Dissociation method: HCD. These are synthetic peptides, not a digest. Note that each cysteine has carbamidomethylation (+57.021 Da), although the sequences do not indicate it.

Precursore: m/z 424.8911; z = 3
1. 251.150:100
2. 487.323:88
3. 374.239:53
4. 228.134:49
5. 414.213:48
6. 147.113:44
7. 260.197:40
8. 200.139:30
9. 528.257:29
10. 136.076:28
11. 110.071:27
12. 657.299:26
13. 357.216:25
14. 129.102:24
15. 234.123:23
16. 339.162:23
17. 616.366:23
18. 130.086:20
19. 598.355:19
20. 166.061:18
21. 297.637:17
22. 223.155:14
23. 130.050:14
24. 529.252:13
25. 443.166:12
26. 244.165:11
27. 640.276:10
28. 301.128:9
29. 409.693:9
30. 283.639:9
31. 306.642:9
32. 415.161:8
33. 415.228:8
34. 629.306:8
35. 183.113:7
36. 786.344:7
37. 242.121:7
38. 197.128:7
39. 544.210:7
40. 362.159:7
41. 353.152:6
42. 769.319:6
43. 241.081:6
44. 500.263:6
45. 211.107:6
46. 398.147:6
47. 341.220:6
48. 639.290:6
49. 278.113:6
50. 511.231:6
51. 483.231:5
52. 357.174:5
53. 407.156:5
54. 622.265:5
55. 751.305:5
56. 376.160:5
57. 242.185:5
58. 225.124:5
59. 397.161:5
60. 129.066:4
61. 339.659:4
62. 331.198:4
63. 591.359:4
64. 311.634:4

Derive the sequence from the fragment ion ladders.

The precursor ion at m/z 424.8911 carries charge 3+, so its neutral mass is 1271.651 Da.

Stepping through the y ions from the C-terminus, beginning from water plus a proton (19.018):
y1 147.113: +128.095 = K
y2 260.197: +113.084 = L/I
y3 374.239: +114.042 = N
y4 487.323: +113.084 = L/I
y5 616.366: +129.043 = E
Interval from the last y ion to the full peptide (MH+): 656.29 = a gap of unknown composition

b ions, from the N-terminus, starting at a proton (1.007):
b2 251.150: +250.143 = a mass that would fit H + L/I
b3 414.213: +163.063 = Y
b4 528.257: +114.044 = N
b5 657.299: +129.042 = E
b6 786.344: +129.045 = E

Partial sequence: {250.143}YNEELNLK. Leu and Ile weigh the same, so both are written L.

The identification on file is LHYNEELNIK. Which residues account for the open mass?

- LH: calculated 250.143, observed 250.143
Calculated mass 1271.651 Da; observed 1271.651 Da.

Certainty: 99%
Peaks accounted for: y1 at 147.11 | y2 at 260.20 | y3 at 374.24 | y4 at 487.32 | y4²⁺ at 244.17 | y5 at 616.37 | b2 at 251.15 | b3 at 414.21 | b4 at 528.26 | b5 at 657.30 | b6 at 786.34 | y1-H2O at 129.10 | y1-NH3 at 130.09 | y2-H2O at 242.19 | y3-NH3 at 357.22 | y5-H2O at 598.36 | b4-NH3 at 511.23 | b5-H2O at 639.29 | b5-NH3 at 640.28 | b6-NH3 at 769.32 | a2 at 223.16 | a4 at 500.26 | a5 at 629.31 | int(LN-CO) at 200.14 | int(LN) at 228.13 | int(YN) at 278.11 | int(HY) at 301.13 | int(LNI) at 341.22 | int(ELN) at 357.17 | int(YNE) at 407.16 | immonium H at 110.07 | immonium Y at 136.08